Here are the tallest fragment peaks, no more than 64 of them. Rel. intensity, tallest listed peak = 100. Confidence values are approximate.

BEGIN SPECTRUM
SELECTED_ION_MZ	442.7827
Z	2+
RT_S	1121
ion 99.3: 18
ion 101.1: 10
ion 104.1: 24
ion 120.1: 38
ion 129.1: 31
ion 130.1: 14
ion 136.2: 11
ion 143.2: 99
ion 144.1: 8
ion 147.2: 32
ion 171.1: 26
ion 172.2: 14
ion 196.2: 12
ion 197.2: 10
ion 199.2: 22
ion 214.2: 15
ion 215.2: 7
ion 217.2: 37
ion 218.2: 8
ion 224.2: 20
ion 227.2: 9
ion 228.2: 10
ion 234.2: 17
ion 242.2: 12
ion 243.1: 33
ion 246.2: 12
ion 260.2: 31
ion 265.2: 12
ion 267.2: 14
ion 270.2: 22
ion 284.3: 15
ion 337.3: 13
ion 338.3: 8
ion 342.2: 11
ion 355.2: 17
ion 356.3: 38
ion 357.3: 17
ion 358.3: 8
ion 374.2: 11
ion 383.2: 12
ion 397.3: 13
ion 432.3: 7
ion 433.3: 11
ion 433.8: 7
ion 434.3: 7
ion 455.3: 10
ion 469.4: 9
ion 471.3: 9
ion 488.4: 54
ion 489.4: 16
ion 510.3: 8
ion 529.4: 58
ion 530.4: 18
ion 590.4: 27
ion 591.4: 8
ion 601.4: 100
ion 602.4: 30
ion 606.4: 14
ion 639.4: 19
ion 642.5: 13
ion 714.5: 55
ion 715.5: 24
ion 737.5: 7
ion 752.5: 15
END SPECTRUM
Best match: GLILNQVK
ID confidence: almost certain
Elemental formula: C40H73N11O11
Theoretical neutral mass: 883.5491 Da
Mass error: +2.0 ppm
Explained intensity: 46%
Annotation: 601.4 (y5) | 143.2 (a2) | 714.5 (y6) | 488.4 (y4) | 356.3 (y3-H2O) | 147.2 (y1) | 129.1 (y1-H2O) | 602.4 (y5 iso1) | 171.1 (b2) | 715.5 (y6 iso1) | 639.4 (b6) | 489.4 (y4 iso1) | 284.3 (b3) | 397.3 (b4) | 246.2 (y2) | 374.2 (y3) | 228.2 (y2-H2O) | 471.3 (y4-NH3) | 433.8 (parent-H2O²⁺)

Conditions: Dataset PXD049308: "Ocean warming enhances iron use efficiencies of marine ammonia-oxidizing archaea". Material from Nitrosopumilus maritimus SCM1 was analysed. Experimental condition: strain: SCM1; material: whole cells; medium: trace metal clean medium with 1 mM ammonia. Protein digestion was performed with trypsin. Mass spectrometer: Orbitrap Fusion. The fragment scans are low resolution (about ±0.5 m/z).